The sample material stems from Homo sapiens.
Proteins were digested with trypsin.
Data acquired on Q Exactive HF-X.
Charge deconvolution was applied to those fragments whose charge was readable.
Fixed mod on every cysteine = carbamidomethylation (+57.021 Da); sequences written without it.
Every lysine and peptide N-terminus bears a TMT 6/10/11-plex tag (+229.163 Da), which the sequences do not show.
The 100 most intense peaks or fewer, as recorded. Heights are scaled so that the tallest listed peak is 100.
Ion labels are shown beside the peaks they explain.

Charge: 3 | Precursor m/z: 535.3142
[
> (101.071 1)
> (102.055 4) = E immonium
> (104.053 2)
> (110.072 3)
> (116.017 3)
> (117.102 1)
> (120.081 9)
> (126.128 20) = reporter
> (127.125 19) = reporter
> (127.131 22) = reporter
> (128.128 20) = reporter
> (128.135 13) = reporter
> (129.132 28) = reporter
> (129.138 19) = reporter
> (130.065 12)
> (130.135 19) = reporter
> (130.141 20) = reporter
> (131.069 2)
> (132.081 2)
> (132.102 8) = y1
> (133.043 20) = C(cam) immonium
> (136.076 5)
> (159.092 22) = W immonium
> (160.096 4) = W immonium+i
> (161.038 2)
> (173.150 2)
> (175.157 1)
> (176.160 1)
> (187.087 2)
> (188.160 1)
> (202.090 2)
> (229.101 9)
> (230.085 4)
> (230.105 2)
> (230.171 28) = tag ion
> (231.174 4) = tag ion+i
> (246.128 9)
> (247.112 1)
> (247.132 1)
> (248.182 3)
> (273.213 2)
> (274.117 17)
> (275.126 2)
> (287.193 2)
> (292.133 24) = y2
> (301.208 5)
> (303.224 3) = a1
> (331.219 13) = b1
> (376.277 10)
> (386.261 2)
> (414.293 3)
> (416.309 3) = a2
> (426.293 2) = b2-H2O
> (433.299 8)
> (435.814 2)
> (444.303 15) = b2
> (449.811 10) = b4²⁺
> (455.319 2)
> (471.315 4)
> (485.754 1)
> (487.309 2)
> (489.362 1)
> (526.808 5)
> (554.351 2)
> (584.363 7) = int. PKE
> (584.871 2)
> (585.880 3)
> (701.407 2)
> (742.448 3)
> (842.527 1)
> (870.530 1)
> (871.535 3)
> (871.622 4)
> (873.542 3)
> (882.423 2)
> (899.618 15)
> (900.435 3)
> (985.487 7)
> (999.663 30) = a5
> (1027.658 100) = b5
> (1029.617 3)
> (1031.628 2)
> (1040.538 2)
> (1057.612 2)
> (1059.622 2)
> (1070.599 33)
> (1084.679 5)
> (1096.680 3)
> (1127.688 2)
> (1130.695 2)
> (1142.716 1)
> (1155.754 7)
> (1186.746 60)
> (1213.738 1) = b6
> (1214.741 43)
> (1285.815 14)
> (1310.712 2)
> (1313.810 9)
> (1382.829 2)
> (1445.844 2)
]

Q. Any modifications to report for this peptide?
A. No reportable modification.

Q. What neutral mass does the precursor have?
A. The neutral mass is 1602.921 Da, from (m/z − 1.00728) × 3.

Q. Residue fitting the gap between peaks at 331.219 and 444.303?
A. Peak-to-peak difference 113.084; matches leucine or isoleucine (L/I), residue mass 113.084.

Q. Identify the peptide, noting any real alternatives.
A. TLPKEWVCI
P(correct): 0.99

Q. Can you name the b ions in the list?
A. b1, b2, b4, b5 and b6.

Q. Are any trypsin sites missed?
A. 1 altogether: after K4.